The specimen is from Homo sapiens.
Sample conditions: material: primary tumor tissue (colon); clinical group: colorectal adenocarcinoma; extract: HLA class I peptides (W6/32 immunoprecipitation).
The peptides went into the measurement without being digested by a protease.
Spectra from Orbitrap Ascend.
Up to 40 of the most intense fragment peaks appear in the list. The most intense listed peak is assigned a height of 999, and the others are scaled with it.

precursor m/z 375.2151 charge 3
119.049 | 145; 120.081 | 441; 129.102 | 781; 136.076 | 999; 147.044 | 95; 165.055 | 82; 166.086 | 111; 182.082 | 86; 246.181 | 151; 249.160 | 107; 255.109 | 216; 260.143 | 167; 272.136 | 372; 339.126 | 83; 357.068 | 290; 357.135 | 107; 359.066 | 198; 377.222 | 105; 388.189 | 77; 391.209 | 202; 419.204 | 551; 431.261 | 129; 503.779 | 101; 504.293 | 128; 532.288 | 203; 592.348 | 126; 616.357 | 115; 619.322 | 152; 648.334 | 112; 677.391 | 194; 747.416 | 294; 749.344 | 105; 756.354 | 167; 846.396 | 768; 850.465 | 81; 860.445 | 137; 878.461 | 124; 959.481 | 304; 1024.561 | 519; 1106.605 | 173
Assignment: DRFLSKMKV
Confidence in the match: 0.99
Molecular formula: C50H86N14O13S
Mass error: +1.4 ppm
Explained intensity: 36%
Bonds covered: 7 of 8
From protein: Cyclin-G1 (CCNG1, P51959)
Organism: Homo sapiens
Residues whose order the peaks leave open: D1-R2
Fragment assignments:
mz,ion
120.081,immonium F
246.181,y2
255.109,b2-NH3
272.136,b2
377.222,y3
391.209,a3
419.204,b3
503.779,b8^2
504.293,a4
532.288,b4
592.348,y5
619.322,b5
747.416,b6
850.465,a7
860.445,b7-H2O
878.461,b7